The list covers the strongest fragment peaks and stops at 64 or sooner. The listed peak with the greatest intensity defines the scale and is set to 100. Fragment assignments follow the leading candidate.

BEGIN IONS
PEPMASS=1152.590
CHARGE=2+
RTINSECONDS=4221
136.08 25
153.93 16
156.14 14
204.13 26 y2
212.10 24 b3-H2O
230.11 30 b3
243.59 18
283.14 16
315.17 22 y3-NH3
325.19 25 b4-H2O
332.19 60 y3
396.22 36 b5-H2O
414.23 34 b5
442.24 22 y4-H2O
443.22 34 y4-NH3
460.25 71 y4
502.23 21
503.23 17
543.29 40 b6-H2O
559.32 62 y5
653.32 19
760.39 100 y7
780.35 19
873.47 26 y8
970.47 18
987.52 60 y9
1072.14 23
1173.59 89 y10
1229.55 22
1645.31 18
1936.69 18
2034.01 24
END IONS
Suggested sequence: GATLAFLNDEVWNLSNVQQGK, high
Chemical formula: C102H158N28O33; Monoisotopic mass: 2303.1546 Da; Share of listed intensity explained: 72%; Source protein: Quinone oxidoreductase-like protein 1 (CRYZL1, O95825); Residues: 279-299; Organism: Homo sapiens; Order taken from the database: G1-T3, L4-A5, F6-V11, S15-N16, G20-K21

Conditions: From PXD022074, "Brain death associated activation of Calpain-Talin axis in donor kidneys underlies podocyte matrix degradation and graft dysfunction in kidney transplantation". The sample material stems from Homo sapiens. Conditions of this sample: run type: fraction series; material: kidney cortex biopsy, pooled; fraction: gel slice 15. The peptides come from proteins digested with trypsin. Note that the instrument was Q Exactive HF.